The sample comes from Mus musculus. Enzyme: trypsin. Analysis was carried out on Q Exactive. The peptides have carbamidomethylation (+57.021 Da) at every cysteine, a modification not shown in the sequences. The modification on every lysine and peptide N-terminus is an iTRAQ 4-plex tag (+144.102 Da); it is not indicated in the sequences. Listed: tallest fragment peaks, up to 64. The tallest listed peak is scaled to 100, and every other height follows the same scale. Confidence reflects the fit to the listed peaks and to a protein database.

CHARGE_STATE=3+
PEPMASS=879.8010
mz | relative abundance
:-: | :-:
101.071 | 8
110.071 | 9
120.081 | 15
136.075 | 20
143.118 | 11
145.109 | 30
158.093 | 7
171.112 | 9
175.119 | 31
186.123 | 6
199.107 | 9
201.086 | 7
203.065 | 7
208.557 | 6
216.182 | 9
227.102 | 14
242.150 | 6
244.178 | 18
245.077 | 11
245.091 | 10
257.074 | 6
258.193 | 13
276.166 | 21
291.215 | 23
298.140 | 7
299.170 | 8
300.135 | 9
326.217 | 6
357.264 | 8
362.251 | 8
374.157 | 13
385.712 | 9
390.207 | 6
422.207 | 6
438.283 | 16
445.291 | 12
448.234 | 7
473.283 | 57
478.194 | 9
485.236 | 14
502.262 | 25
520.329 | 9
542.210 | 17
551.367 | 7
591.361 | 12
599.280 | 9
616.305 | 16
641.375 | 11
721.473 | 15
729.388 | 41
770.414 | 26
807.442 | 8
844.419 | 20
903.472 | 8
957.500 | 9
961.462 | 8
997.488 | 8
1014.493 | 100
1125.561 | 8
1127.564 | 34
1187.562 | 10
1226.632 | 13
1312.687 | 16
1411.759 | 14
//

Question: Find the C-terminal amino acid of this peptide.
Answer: Arginine, written R.

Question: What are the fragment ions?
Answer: b8 (1014.49); b3 (473.28); y6 (729.39); b9 (1127.56); y1 (175.12); whole tag (145.11); b6 (770.41); y4 (502.26); y2 (276.17); y7 (844.42); internal PAEED (542.21); y12 (1312.69); y5 (616.31); y4-NH3 (485.24); y13 (1411.76); internal PE (227.10); b10 (1226.63); b1 (258.19); a3 (445.29); internal ED (245.08); internal GL-CO (143.12); b5 (641.38); y8 (957.50); internal GL (171.11); y5-NH3 (599.28); internal PE-CO (199.11); y10-NH3 (1125.56); y9-NH3 (997.49); internal GLQ (299.17); imm Q (101.07); internal PAE (298.14); y1-NH3 (158.09); internal AE (201.09); internal LQ (242.15)

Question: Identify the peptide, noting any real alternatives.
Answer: LSQPAEEDLVVGLQGLDLNPETR
Conf.: 99%

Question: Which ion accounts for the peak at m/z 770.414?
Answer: m/z 770.414 is labelled b6, which refers to the first 6 residues (LSQPAE), charge 1+.

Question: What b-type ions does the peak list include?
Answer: b1, b3, b5, b6, b8, b9 and b10.

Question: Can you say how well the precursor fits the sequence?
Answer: The theoretical value, m/z 879.7999, yields a relative error of +1.2 ppm.